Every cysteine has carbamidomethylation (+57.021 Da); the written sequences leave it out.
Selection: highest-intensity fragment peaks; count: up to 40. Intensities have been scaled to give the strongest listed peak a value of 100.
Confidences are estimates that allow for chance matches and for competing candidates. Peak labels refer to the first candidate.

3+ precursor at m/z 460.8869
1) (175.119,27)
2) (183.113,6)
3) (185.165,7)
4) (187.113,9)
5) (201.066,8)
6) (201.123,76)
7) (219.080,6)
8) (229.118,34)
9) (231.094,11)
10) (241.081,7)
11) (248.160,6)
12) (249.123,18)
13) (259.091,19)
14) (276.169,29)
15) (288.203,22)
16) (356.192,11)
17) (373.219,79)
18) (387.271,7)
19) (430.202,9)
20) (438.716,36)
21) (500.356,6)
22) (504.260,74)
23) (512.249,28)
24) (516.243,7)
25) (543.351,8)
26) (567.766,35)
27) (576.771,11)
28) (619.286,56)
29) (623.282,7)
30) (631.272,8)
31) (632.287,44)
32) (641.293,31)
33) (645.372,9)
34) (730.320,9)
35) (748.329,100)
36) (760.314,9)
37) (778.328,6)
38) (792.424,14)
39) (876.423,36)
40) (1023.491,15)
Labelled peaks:
y1 175.119
y2 276.169
y3 373.219
y3++ 187.113
y4 504.260
y5 619.286
y6 748.329
y7 876.423
y7++ 438.716
y8 1023.491
y8++ 512.249
y9++ 576.771
y10++ 641.293
b2 229.118
y3-NH3 356.192
y6-H2O 730.320
y9-H2O++ 567.766
y10-H2O++ 632.287
a2 201.123
internal-EE-H2O 241.081
internal-EE 259.091
Assignment: VEEFKEDMPTR
Probability: 99%
Modified residues: none | Monoisotopic mass: 1379.6391 Da | From protein: Transketolase (tkt, O67642) | Species: Aquifex aeolicus | Order taken from the database: none

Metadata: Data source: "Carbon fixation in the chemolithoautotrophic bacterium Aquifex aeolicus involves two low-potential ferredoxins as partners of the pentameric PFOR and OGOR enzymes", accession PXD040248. Species of origin: Aquifex aeolicus. Conditions of this sample: strain: VF5; material: cells; medium: SME mineral medium with thiosulfate under H2/CO2; time: late exponential phase; extract: total protein extract (5% SDS), S-Trap digestion. The digestion used trypsin. These are HCD spectra acquired on Q Exactive.